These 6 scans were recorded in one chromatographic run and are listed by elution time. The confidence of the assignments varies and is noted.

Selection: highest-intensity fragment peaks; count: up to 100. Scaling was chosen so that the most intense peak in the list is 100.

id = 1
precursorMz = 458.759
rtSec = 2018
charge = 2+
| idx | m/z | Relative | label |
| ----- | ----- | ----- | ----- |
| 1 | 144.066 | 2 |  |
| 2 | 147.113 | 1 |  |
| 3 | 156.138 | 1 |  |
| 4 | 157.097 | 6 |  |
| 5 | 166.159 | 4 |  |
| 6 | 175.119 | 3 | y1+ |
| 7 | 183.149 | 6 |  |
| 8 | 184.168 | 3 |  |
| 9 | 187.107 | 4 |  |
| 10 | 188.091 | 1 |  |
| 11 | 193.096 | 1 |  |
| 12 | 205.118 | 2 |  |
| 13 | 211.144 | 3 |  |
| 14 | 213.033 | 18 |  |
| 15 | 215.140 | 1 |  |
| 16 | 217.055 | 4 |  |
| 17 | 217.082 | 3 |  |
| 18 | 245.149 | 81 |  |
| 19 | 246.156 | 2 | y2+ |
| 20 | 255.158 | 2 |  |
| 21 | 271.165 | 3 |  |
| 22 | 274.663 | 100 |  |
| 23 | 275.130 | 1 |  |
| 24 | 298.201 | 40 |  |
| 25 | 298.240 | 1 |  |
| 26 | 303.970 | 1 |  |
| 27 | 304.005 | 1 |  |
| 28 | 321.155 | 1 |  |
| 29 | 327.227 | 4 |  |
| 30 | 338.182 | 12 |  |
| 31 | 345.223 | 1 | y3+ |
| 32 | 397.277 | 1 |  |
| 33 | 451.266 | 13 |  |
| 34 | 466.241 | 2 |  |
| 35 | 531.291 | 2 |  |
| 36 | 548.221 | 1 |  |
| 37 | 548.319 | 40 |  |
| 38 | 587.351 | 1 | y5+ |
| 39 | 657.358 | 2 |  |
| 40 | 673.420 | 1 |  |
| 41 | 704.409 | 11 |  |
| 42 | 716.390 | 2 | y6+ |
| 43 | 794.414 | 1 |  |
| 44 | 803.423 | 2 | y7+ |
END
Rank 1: LSEEIVAR
Posterior probability: 0.90
Other possibilities: -
Formula: C39H69N11O14
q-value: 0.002
Source protein: Small membrane A-kinase anchor protein (P0C8S0)
Taxon: Danio rerio
Precursor neutral mass: 915.503 Da

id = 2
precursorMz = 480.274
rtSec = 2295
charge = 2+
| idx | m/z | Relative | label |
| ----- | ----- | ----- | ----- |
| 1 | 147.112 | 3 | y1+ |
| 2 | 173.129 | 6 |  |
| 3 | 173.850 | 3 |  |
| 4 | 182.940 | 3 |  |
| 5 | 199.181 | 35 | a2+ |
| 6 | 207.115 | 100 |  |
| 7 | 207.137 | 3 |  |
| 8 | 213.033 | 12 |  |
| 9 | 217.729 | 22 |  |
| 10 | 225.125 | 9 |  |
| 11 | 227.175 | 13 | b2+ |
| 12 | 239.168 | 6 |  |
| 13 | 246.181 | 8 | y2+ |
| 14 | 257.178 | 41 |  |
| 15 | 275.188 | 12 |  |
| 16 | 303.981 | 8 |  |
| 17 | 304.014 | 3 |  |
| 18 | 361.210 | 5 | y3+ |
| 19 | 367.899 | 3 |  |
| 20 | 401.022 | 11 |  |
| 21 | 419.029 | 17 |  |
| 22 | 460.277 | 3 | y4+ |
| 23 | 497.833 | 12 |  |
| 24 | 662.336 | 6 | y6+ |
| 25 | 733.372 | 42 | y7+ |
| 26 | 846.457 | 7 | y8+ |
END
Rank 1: LLASDVDVK
Posterior probability: 0.99
Other possibilities: -
Formula: C42H74N10O15
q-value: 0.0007
Source protein: Vesicle-fusing ATPase (nsfa, A0A8M9PEX3)
Taxon: Danio rerio
Precursor neutral mass: 958.533 Da

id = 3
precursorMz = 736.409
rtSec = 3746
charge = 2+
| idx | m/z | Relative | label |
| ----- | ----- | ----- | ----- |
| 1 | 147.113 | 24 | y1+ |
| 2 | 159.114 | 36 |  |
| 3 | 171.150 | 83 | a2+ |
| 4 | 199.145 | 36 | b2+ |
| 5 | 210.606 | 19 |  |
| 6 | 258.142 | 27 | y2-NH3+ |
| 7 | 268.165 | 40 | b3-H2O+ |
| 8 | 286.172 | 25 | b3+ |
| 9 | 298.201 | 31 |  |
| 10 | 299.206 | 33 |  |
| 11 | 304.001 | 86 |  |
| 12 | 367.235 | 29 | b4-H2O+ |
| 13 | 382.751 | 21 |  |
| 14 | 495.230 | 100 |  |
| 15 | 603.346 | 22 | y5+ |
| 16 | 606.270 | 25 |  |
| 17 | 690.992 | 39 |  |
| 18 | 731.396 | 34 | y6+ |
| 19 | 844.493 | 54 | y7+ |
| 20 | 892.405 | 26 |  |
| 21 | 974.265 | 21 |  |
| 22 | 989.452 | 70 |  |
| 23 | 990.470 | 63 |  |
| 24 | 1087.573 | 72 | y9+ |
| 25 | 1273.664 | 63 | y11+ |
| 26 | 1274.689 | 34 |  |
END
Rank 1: VVSVDQLQQSLQK
Posterior probability: 0.99
Other possibilities: -
Formula: C63H110N18O22
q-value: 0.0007
Source protein: Kinectin 1 (ktn1, E7F049)
Taxon: Danio rerio
Precursor neutral mass: 1470.803 Da

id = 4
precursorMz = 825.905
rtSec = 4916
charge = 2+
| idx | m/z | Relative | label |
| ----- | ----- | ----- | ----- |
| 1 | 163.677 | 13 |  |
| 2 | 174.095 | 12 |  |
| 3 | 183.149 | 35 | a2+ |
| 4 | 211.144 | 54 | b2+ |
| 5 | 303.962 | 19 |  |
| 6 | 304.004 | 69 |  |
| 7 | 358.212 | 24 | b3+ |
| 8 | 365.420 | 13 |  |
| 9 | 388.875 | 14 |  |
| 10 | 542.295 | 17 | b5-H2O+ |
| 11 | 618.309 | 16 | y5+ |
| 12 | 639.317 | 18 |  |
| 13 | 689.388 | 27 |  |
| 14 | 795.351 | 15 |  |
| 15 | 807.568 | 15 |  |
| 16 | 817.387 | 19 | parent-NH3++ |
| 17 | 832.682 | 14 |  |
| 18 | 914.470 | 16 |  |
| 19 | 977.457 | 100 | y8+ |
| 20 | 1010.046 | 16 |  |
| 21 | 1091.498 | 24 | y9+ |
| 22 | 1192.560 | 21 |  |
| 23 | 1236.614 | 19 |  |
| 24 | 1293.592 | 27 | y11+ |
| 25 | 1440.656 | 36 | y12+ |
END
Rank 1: PLFTTNPFDQDVEK
Posterior probability: 0.90
Other possibilities: -
Formula: C75H111N17O25
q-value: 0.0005
Source protein: Signal transducing adaptor molecule (SH3 domain and ITAM motif) 1 (stam, A5PMY5)
Taxon: Danio rerio
Precursor neutral mass: 1649.795 Da

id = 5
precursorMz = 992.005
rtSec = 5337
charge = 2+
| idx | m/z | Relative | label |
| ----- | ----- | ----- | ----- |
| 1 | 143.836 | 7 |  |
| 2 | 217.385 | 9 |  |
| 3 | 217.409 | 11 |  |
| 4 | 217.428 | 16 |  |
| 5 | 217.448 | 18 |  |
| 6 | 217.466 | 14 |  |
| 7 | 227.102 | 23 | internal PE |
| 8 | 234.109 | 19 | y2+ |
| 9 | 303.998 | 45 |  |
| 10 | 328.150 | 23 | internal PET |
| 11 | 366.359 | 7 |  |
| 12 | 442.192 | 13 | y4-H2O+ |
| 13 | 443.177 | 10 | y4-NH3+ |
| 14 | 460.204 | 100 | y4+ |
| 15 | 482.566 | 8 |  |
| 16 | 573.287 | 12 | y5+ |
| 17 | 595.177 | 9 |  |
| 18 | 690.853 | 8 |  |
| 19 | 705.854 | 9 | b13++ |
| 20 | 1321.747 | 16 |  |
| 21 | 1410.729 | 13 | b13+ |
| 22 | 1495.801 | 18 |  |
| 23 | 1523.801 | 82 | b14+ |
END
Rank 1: SDPIRDSQGLDLLIPETN
Posterior probability: 0.60
Other possibilities: -
Precursor neutral mass: 1981.995 Da

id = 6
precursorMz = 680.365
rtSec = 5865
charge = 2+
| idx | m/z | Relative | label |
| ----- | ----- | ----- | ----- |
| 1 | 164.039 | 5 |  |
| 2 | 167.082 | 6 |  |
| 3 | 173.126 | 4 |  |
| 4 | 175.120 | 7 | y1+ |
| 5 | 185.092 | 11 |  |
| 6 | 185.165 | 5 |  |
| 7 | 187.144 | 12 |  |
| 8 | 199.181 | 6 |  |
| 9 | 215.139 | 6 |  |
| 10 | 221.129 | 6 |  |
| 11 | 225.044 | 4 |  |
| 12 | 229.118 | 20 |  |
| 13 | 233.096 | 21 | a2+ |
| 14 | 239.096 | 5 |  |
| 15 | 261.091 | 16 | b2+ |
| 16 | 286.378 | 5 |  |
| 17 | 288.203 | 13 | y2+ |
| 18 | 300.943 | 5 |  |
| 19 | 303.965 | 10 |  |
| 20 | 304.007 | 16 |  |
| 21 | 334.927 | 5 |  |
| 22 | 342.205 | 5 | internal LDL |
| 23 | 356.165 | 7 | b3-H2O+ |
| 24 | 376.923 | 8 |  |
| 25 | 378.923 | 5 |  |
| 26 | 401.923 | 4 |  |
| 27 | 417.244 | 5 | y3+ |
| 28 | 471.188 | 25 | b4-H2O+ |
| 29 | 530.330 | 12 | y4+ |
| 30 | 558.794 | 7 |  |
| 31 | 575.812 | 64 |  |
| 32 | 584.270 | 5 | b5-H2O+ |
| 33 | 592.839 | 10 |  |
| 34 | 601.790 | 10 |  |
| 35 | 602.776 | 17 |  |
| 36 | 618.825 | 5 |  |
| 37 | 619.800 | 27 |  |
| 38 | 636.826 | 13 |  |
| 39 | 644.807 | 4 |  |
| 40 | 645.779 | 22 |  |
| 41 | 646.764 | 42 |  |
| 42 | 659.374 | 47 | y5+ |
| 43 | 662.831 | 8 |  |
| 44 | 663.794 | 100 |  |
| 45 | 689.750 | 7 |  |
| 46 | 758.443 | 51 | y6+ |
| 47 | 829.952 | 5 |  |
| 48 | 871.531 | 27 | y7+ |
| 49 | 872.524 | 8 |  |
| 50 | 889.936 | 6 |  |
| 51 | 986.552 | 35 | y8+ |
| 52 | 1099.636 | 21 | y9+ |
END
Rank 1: EMLDLVELEIR
Posterior probability: 0.99
Other possibilities: -
Formula: C59H102N14O20S
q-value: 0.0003
Source protein: Elongation factor Tu (tufm, Q5BJ17)
Taxon: Danio rerio
Precursor neutral mass: 1358.715 Da

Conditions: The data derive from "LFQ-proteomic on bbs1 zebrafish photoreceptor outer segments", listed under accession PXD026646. The material is from Danio rerio. Experimental condition: material: photoreceptor outer segments (retina); genotype: wild type sibling; time: adult, 5 months; extract: sucrose gradient enriched outer segments. Protease for the digest: trypsin. Note that the data were acquired on Q Exactive HF with HCD fragmentation.